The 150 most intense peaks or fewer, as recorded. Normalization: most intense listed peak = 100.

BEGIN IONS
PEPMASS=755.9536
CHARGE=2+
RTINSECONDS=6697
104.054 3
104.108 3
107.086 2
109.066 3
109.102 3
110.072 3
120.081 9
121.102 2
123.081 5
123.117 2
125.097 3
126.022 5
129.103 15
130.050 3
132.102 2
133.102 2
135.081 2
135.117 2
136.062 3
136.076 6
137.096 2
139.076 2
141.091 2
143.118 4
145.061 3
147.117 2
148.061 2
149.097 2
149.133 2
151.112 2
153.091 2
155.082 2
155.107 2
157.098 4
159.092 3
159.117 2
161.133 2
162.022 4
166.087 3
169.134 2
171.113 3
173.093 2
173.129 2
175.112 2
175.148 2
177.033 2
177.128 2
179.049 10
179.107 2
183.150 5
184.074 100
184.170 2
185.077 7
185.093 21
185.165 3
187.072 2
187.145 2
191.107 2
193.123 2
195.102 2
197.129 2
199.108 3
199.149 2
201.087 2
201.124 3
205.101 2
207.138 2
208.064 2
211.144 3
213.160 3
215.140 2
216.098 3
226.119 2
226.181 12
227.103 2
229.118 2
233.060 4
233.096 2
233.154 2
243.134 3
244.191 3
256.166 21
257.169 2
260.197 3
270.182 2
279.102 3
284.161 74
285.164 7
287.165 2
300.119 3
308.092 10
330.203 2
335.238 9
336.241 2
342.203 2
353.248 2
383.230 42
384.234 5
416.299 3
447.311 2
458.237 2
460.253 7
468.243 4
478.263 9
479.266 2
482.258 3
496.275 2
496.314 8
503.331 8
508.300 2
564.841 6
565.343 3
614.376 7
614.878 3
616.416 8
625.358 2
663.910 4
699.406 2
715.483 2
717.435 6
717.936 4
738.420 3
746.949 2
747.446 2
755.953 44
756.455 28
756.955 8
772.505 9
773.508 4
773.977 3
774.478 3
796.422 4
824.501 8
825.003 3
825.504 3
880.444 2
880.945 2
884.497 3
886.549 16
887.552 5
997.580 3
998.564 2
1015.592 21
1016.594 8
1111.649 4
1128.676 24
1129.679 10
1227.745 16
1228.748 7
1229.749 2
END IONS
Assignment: [+42.0106]-AAVVLENGVLSRKL
P(correct): 99%
Other contenders: n/a
Mods: acetylation on the N-terminus
Molecular formula: C67H119N19O20
Calculated mass: 1509.8879 Da
Error: +3.2 ppm
Share of listed intensity explained: 54%
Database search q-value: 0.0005
Order not shown by the fragments: A1-A2
Assignments: {"132.102": "y1", "143.118": "internal AV-CO", "157.098": "a2", "171.113": "internal AV", "173.129": "internal LS-CO", "185.093": "b2", "185.165": "internal VL-CO", "201.124": "internal LS", "213.160": "internal VL", "215.140": "internal LE-CO", "243.134": "internal LE", "256.166": "a3", "257.169": "a3 iso1", "260.197": "y2", "270.182": "internal AVV", "284.161": "b3", "285.164": "b3 iso1", "342.203": "internal VLE", "383.230": "b4", "384.234": "b4 iso1", "416.299": "y3", "496.314": "b5", "503.331": "y4", "508.300": "y9^2", "564.841": "y10^2", "565.343": "y10^2 iso1", "614.376": "y11^2", "614.878": "y11^2 iso1", "616.416": "y5", "625.358": "b6", "663.910": "y12^2", "715.483": "y6", "746.949": "precursor-H2O^2", "747.446": "precursor-H2O^2 iso1", "755.953": "precursor^2", "756.455": "precursor^2 iso1", "756.955": "precursor^2 iso2", "772.505": "y7", "773.508": "y7 iso1", "796.422": "b8", "886.549": "y8", "887.552": "y8 iso1", "997.580": "y9-H2O", "998.564": "y9-NH3", "1015.592": "y9", "1016.594": "y9 iso1", "1111.649": "y10-NH3", "1128.676": "y10", "1129.679": "y10 iso1", "1227.745": "y11", "1228.748": "y11 iso1", "1229.749": "y11 iso2"}

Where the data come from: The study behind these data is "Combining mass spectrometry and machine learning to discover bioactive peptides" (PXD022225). The sample is from Mus musculus. Conditions of this sample: material: liver; strain: C57BL/KS; genotype: Lepr db/+; health: lean control; time: age 15 weeks. The peptides were measured without protease digestion. MS2 fragmentation method: HCD.